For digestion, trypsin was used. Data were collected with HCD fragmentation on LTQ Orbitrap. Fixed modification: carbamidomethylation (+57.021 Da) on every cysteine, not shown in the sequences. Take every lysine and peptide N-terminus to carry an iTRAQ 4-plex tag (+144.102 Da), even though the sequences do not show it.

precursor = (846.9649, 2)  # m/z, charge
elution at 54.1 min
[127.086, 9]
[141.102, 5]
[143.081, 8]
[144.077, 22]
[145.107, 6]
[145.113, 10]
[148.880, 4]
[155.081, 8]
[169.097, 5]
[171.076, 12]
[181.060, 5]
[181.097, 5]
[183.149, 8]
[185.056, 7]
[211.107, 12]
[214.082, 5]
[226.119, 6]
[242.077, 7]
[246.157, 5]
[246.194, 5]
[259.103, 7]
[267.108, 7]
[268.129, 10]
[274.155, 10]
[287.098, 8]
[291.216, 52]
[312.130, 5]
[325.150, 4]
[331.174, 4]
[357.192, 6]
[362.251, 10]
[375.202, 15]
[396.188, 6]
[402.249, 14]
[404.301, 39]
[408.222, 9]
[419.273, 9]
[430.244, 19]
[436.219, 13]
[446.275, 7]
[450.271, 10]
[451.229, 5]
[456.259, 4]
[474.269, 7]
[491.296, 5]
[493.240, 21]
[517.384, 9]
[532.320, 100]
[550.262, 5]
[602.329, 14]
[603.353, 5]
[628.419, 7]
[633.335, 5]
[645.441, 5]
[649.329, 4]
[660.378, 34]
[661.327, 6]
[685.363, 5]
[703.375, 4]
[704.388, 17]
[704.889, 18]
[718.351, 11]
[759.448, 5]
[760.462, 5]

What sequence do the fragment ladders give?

In neutral form, the 2+ precursor at m/z 846.9649 has a mass of 1691.915 Da.

y series, C-terminal end first, starting from the mass of water plus a proton (19.018):
y1 291.216: +272.198 = K(+144.10)
y2 404.301: +113.085 = L/I
y3 517.384: +113.083 = L/I
y4 645.441: +128.057 = Q
y5 760.462: +115.021 = D
Subtracting the last y ion from MH+: 932.46 = an open gap

b series | from N-terminus | start H+ (1.007):
b1 274.155: +273.148 = E with the terminal +144.10
b2 375.202: +101.047 = T
b3 474.269: +99.067 = V
b4 602.329: +128.060 = Q
b5 703.375: +101.046 = T

b 703.375 plus y 760.462 differs from the neutral mass plus two protons by 230.09 = possibly E + T, or M + V

Combined: ETVQT<gap 230.09>DQLLK. These steps give only the mass of each gap. I and L are not distinguished.

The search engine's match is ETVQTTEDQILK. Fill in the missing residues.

TE accounts for the 230.09 gap (calc. 230.090).
The whole peptide comes to 1691.919 Da, against 1691.915 measured.

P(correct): 99%
Annotation: 291.216 -> y1; 404.301 -> y2; 517.384 -> y3; 645.441 -> y4; 760.462 -> y5; 274.155 -> b1; 375.202 -> b2; 474.269 -> b3; 602.329 -> b4; 703.375 -> b5; 628.419 -> y4-NH3; 357.192 -> b2-H2O; 456.259 -> b3-H2O; 685.363 -> b5-H2O; 246.157 -> a1; 446.275 -> a3